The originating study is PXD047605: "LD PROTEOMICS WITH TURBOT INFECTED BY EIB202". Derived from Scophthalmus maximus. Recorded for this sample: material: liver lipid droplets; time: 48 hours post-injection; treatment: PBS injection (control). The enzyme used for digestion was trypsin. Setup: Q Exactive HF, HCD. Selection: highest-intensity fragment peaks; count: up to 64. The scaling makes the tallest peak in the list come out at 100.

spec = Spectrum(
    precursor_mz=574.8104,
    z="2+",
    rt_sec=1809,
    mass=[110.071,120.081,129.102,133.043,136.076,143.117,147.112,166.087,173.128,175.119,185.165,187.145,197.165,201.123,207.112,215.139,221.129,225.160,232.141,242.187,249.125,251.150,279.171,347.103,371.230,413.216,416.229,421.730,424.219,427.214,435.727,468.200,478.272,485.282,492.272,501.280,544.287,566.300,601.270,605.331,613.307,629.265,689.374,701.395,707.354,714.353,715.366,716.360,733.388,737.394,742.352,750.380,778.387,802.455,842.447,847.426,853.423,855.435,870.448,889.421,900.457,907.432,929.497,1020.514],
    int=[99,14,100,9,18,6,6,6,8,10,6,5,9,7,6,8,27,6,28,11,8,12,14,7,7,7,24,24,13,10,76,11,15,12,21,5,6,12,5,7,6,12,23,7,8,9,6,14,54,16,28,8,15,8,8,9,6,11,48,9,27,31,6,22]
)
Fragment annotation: 166.087 [y(1) +F], 279.171 [y(2) +L], 416.229 [y(3) +H], 544.287 [y(4) +Q], 707.354 [y(5) +Y], 778.387 [y(6) +A], 907.432 [y(7) +E], 1020.514 [y(8) +L], 242.187 [b(2) +KL], 371.230 [b(3) +E], 605.331 [b(5) +AY], 733.388 [b(6) +Q], 870.448 [b(7) +H], 435.727 [b(7)^2], 492.272 [b(8)^2 +L], 889.421 [y(7)-H2O], 225.160 [b(2)-NH3], 716.360 [b(6)-NH3], 853.423 [b(7)-NH3], 427.214 [b(7)-NH3^2], 842.447 [a(7)], 566.300 [parent-NH3^2], 251.150 [int(HL)], 110.071 [Imm-H], 120.081 [Imm-F], 136.076 [Imm-Y]
Best match: KLEAYQHLF (99%)
Modifications: none | Chemical formula: C55H81N13O14 | Calculated mass: 1147.6026 Da | Share of listed intensity explained: 52% | Bond coverage: 8 of 8 | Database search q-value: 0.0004 | Observed mass: 1147.606 Da | Cleavage: one end was not made by the enzyme